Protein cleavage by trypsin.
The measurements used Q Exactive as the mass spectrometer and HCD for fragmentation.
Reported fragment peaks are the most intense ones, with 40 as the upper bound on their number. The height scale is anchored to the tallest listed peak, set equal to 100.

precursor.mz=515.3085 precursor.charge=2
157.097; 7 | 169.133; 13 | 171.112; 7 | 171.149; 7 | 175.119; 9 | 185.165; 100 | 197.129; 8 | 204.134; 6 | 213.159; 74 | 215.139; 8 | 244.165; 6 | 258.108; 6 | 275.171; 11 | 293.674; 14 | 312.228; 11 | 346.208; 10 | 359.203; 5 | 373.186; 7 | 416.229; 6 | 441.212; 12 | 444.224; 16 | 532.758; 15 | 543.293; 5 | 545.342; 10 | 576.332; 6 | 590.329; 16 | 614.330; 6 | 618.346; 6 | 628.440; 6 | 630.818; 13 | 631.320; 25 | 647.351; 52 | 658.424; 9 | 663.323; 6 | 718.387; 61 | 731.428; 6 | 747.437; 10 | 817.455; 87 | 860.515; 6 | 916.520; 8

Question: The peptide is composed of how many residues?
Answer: 11 residues long.

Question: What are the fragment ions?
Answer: y2 +GK (204.134), y3 +A (275.171), y4 +A (346.208), y6 +PF (590.329), y7 +G (647.351), y8 +A (718.387), y9 +V (817.455), y10 +V (916.520), b2 +IV (213.159), b3 +V (312.228), a2 (185.165), internal-VA (171.112), internal-AGPF (373.186), internal-PFAAG (444.224)

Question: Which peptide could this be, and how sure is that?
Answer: IVVAGPFAAGK, probability 99%

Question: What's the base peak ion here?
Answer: The peak at m/z 185.165 comes from a2, that is, the first 2 residues (IV), charge 1+, minus CO.

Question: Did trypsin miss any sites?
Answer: No.

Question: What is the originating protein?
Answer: GTP-binding protein (aq_1844, O67698), residues 13 to 23.

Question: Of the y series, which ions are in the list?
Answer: y2, y3, y4, y6, y7, y8, y9 and y10.